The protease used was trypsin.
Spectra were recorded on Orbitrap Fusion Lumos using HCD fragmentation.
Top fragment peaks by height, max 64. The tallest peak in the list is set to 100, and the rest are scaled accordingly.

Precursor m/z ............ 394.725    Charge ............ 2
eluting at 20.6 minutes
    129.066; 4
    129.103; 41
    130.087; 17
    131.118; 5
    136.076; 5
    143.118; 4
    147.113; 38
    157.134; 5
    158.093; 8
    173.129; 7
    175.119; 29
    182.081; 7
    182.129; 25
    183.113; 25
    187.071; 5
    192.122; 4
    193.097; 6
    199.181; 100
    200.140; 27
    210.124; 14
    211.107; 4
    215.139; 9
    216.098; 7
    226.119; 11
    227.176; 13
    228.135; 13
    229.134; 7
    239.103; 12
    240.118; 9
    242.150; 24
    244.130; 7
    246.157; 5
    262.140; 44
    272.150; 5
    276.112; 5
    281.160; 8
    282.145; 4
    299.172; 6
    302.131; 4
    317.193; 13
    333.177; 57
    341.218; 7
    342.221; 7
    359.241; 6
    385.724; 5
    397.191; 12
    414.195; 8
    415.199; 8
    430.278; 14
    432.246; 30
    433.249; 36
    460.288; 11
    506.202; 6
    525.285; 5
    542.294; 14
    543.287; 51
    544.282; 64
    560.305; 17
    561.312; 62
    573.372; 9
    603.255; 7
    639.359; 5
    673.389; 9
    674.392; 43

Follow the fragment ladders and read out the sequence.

The precursor is at m/z 394.725, its charge is 2+, and its neutral mass is 787.435 Da.

y series, read from the C-terminus, beginning at water plus a proton (19.018):
y1 175.119: +156.101 = R
y2 246.157: +71.038 = A
y3 317.193: +71.036 = A
y4 430.278: +113.085 = L/I
y5 561.312: +131.034 = M
MH+ - last y ion: 227.13 = a gap (could be A + R, or L/I + N, or Q + V, in either order)

The steps fix [gap 227.13]MLAAR, where a mass stands for residues that they leave open. L = Leu or Ile.

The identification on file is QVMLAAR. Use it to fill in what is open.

- QV: calculated 227.127, observed 227.13
Peptide mass: 787.437 Da (calculated).

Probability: 99%
Fragment assignments: 158.09 -> y1-NH3, 175.12 -> y1, 200.14 -> a2, 210.12 -> b2-H2O, 211.11 -> b2-NH3, 228.14 -> b2, 229.13 -> y2-NH3, 246.16 -> y2, 281.16 -> y5++, 317.19 -> y3, 385.72 -> parent-H2O++, 430.28 -> y4, 525.29 -> b5-H2O, 561.31 -> y5
Likely co-fragmented peptide: LLQVADK, 2+, precursor 393.74. Ions: 147.11 -> y1, 227.18 -> b2, 262.14 -> y2, 333.18 -> y3, 432.25 -> y4, 560.31 -> y5, 673.39 -> y6